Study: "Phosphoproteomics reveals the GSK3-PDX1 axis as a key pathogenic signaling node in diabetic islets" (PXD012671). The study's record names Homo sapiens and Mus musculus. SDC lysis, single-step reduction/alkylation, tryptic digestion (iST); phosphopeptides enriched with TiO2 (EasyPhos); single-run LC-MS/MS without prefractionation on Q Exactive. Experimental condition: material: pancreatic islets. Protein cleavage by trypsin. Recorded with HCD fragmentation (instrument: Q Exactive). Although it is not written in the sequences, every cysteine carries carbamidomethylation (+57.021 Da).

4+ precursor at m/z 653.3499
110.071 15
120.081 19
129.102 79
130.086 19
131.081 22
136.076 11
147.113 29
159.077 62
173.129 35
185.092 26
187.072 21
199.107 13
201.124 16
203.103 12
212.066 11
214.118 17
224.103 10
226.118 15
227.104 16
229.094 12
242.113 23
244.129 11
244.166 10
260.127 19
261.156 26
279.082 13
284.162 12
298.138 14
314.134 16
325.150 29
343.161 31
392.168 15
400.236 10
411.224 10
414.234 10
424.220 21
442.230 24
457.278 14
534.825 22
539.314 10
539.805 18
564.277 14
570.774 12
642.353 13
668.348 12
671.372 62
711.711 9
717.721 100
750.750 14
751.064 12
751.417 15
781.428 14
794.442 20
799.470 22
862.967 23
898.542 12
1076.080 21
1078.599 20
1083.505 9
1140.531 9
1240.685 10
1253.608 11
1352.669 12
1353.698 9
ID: TGTTVPESIHSFIGDGLVKPEALNK
Certainty: very strong
Mods: none
Calculated monoisotopic mass: 2609.3701 Da
Precursor error: +0.2 ppm
Intensity explained: 71%
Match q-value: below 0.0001
Protein match: Serine/threonine-protein kinase mTOR (MTOR, P42345)
Measured neutral mass: 2609.370 Da
Fragment annotation:
* 717.721 = y20+++
* 129.102 = y1-H2O
* 671.372 = y6
* 159.077 = b2
* 173.129 = internal TV-CO
* 343.161 = b4-H2O
* 147.113 = y1
* 185.092 = internal TT-H2O
* 261.156 = y2
* 442.230 = b5-H2O
* 862.967 = y16++
* 242.113 = b3-H2O
* 799.470 = y7
* 534.825 = y10++
* 131.081 = y2++
* 1076.080 = y20++
* 794.442 = y15++
* 130.086 = y1-NH3
* 260.127 = b3
* 120.081 = imm. F
* 314.134 = internal PES
* 201.124 = internal TV
* 227.104 = internal PE
* 110.071 = imm. H
* 298.138 = internal PEA
* 564.277 = internal PESIH
* 750.750 = y21+++
* 642.353 = y18+++
* 199.107 = internal PE-CO
* 203.103 = internal TT
* 1352.669 = b13-H2O
* 898.542 = y8
* 244.129 = y2-NH3
* 1240.685 = y12
* 411.224 = internal PEAL
* 414.234 = y12+++
* 400.236 = y7++